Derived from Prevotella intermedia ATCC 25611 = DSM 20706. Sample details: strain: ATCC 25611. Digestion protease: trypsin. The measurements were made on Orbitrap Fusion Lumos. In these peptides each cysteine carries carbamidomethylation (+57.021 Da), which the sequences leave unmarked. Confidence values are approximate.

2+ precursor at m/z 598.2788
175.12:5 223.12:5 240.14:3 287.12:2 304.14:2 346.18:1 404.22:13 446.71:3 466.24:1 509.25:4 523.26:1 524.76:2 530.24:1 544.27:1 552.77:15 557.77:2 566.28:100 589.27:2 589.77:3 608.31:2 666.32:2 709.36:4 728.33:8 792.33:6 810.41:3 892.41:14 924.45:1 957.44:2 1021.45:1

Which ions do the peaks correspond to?
y1 175.12
b2-64 240.14
b2-17 287.12
b2 304.14
y3 404.22
y7^2 446.71
b4-64 466.24
y8^2 524.76
b4 530.24
prec-64^2 566.28
prec-18^2 589.27
prec-17^2 589.77
y5 666.32
b6-64 728.33
b6 792.33
y7 892.41
b8-64 957.44
b8 1021.45

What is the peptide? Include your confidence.
M[Oxidation]RPEFDTQR
Match probability: 99%
Another precursor seems to contribute: GTNNTTVYGNR (2+, m/z 598.78): y3 346.18, y4 509.25, y5 608.31, y6 709.36, y7 810.41, y8 924.45